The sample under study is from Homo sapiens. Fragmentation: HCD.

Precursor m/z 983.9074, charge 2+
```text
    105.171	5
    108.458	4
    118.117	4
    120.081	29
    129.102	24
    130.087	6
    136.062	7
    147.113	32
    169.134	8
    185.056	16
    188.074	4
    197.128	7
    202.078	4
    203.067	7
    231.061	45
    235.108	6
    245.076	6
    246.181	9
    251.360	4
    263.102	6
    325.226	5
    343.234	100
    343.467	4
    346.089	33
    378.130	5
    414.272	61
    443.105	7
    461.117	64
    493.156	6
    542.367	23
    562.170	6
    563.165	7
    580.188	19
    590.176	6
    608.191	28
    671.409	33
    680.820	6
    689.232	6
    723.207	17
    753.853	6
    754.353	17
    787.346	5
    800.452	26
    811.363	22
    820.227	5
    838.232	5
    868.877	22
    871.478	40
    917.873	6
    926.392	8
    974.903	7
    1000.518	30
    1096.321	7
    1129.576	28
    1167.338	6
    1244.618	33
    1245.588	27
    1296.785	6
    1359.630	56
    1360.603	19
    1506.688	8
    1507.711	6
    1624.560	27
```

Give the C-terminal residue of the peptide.
It is lysine (K).

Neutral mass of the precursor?
The value is 1965.800 Da, the product of (m/z − 1.00728) and 2.

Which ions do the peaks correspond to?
{"147.113": "y1 +K", "246.181": "y2 +V", "343.234": "y3 +P", "414.272": "y4 +A", "542.367": "y5 +K", "671.409": "y6 +E", "800.452": "y7 +E", "1129.576": "y10 +EEA", "1359.630": "y12 +DD", "1506.688": "y13 +F", "753.853": "y13 2+", "811.363": "y14 2+ +D", "868.877": "y15 2+ +D", "926.392": "y16 2+ +D", "231.061": "b2 +DD", "346.089": "b3 +D", "461.117": "b4 +D", "608.191": "b5 +F", "723.207": "b6 +D", "838.232": "b7 +D", "1096.321": "b9 +EE", "1624.560": "b14", "129.102": "y1-H2O", "130.087": "y1-NH3", "325.226": "y3-H2O", "917.873": "y16-NH3 2+", "443.105": "b4-H2O", "590.176": "b5-H2O", "820.227": "b7-H2O", "203.067": "a2", "580.188": "a5", "974.903": "p-H2O 2+", "169.134": "internal PV-CO", "197.128": "internal PV", "235.108": "internal DF-CO", "245.076": "internal DE", "263.102": "internal DF", "378.130": "internal DDF", "493.156": "internal DDDF", "120.081": "Imm-F"}

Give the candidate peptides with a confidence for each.
DDDDFDDEEAEEKAPVK
Conf.: 0.99

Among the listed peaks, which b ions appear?
b2, b3, b4, b5, b6, b7, b9 and b14.

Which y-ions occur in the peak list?
y1, y2, y3, y4, y5, y6, y7, y10, y12, y13, y14, y15 and y16.